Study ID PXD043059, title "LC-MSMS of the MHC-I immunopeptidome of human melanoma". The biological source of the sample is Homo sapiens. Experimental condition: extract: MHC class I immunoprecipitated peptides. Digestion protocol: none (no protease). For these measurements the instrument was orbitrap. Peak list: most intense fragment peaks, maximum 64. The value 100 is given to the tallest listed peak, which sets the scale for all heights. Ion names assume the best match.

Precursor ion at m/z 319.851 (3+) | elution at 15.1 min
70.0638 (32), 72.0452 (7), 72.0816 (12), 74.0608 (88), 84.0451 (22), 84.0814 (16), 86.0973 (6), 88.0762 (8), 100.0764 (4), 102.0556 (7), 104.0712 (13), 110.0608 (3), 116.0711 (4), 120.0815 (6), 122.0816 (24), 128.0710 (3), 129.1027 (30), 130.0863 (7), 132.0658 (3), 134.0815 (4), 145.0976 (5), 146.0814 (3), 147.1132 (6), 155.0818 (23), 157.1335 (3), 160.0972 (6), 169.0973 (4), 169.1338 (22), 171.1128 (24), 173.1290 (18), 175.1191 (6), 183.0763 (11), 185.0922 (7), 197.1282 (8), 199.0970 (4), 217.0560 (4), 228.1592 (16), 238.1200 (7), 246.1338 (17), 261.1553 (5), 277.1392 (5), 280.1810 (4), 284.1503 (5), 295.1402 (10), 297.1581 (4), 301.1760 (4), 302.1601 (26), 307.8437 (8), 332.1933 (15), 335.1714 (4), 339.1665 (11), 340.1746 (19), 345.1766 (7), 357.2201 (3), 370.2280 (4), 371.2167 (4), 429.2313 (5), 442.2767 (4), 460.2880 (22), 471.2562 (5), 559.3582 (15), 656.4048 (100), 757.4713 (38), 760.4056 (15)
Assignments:
- 147.1132: y1 +K
- 74.0608: y1^2
- 261.1553: y2 +N
- 332.1933: y3 +A
- 460.2880: y4 +K
- 559.3582: y5 +V
- 280.1810: y5^2
- 656.4048: y6 +P
- 757.4713: y7 +T
- 129.1027: y1-H2O
- 130.0863: y1-NH3
- 442.2767: y4-H2O
- 370.2280: y7-H2O^2
- 183.0763: b2-H2O
- 102.0556: a1
- 169.1338: int. PV-CO
- 197.1282: int. PV
- 70.0638: P immonium
- 72.0816: V immonium
- 84.0451: E-H2O immonium
- 84.0814: K-NH3 immonium
Possible sequences:
1. EATPVKANK, probability 99%
PTMs: none
Calculated mass: 956.5291 Da
Matched intensity: 56%
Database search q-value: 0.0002
Precursor neutral mass: 956.531 Da
Order taken from the database: E1-A2